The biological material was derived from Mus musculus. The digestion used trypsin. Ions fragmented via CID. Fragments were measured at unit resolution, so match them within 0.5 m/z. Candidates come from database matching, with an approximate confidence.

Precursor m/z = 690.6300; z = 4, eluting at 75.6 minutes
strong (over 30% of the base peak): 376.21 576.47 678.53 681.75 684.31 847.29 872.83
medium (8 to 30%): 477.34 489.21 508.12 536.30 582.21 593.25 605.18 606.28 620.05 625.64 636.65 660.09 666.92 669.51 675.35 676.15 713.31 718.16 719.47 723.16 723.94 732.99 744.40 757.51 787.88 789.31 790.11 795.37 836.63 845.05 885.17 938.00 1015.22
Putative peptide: (+229.16)-PADFPQWNSDK(+229.16)PSLNDIK(+229.16)
Confidence: 99%
Chemical formula: C117[13C]12H198N27[15N]3O36; Calculated mass: 2758.4899 Da; Error: +0.4 ppm; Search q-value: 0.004; From protein: Iduronate 2-sulfatase (Ids, Q08890); Precursor neutral mass: 2758.491 Da
Fragment assignments: y1 (376.21); b11^2 (872.83); y9^2 (744.40); b9^2 (636.65); b6 (885.17); y11^2 (845.05); b4 (660.09); y10^2 (787.88); y2 (489.21); y4 (718.16); y12^2 (938.00)